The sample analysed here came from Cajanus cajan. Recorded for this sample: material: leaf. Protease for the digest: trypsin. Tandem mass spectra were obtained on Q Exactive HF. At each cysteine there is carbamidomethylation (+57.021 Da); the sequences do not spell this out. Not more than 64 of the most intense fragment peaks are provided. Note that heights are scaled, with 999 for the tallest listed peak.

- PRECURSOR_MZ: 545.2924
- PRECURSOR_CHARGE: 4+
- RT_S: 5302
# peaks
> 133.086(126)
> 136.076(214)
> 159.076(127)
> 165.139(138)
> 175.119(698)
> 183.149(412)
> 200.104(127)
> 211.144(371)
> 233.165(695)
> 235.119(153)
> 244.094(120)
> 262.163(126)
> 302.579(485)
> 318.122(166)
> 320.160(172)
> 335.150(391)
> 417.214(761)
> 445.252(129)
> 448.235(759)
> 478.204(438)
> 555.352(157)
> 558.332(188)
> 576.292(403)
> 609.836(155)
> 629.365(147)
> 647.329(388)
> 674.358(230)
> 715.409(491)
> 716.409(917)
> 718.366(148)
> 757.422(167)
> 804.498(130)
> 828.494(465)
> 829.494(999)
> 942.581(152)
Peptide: IPLFSAAGLPHNEIAAQICR (99%)
Formula: C97H156N28O27S
Calculated monoisotopic mass: 2177.1415 Da
Mass error: -0.5 ppm
Intensity explained: 44%
Bond coverage: 12 of 19
Measured neutral mass: 2177.140 Da
Matched peaks:
- 175.12: y1
- 183.15: a2
- 200.10: internal AAG
- 211.14: b2
- 318.12: y2-NH3
- 335.15: y2
- 448.24: y3
- 478.20: internal PHNE
- 558.33: b5
- 576.29: y4
- 609.84: b12++
- 629.37: b6
- 647.33: y5
- 674.36: b13++
- 718.37: y6
- 757.42: b8